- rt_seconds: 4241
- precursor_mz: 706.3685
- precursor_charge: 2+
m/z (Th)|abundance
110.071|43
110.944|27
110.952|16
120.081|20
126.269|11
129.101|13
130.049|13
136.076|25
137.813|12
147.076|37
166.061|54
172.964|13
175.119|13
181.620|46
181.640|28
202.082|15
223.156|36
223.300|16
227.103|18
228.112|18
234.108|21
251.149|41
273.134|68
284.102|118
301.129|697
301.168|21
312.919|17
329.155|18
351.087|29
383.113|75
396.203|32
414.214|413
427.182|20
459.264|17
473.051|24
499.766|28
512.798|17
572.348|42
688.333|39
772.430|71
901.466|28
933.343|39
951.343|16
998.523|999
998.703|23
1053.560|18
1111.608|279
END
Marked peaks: 110.071: imm H | 136.076: imm Y | 175.119: y1 | 223.156: int(HL-CO) | 227.103: int(PE) | 251.149: int(HL) | 273.134: a2 | 301.129: b2 | 329.155: y3-NH3 | 396.203: b3-H2O | 414.214: b3 | 427.182: int(PEAE) | 459.264: y4 | 499.766: y9++ | 572.348: y5 | 772.430: y7 | 901.466: y8 | 998.523: y9 | 1111.608: y10
Candidate sequences:
- YHLPEAELLNGR, 99%
Theoretical neutral mass: 1410.7256 Da
Error: -2.2 ppm
Explained intensity: 78%
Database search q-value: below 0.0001
Measured neutral mass: 1410.722 Da

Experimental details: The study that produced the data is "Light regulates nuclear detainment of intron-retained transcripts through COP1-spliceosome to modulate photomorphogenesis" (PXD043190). Organism: Arabidopsis thaliana. Experimental condition: genotype: DCS1 overexpression (YFP tag); treatment: immunoprecipitation bait DCS1 (YFP tag). Digest: trypsin. Peptides were fragmented with HCD and the spectra were recorded on Orbitrap Fusion.